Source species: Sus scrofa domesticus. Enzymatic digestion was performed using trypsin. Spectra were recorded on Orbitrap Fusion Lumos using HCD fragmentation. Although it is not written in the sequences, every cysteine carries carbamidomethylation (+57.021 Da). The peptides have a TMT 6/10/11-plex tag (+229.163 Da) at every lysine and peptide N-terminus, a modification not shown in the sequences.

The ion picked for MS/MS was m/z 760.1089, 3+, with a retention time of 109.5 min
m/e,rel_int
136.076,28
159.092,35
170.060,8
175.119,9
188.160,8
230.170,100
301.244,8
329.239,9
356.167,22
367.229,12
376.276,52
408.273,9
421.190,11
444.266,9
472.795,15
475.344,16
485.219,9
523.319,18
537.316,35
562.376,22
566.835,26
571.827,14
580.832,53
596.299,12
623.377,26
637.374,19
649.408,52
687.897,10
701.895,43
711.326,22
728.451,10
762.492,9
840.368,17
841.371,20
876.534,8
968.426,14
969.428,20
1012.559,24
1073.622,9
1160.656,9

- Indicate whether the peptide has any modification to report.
  No modifications to list.

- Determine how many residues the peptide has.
  The peptide is 14 residues long.

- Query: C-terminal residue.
  It is lysine (K).

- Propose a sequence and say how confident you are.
  VKEEESLENISSVK
Certainty: 99%
Alternatives: -

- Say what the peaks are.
    376.276 y1 +K
  475.344 y2 +V
  562.376 y3 +S
  649.408 y4 +S
  762.492 y5 +I
  876.534 y6 +N
  329.239 b1 +V
  408.273 b3^2 +KE
  472.795 b4^2 +E
  1073.622 b5 +E
  537.316 b5^2
  1160.656 b6 +S
  580.832 b6^2
  637.374 b7^2 +L
  701.895 b8^2 +E
  571.827 b6-H2O^2
  301.244 a1
  230.170 whole tag

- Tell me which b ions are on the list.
  b1, b3, b4, b5, b6, b7 and b8.

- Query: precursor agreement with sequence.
  That is an error of +0.5 ppm, since the calculated m/z is 760.1085.

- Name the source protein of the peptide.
  Rab3 GTPase-activating protein catalytic subunit (RAB3GAP1, A0A8D0ZDT1), residues 847 to 860; it is shared, with other genes numbering 9.

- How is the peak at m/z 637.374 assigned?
  The peak at m/z 637.374 is the ion b7^2, which here means the first 7 residues (VKEEESL), charge 2+.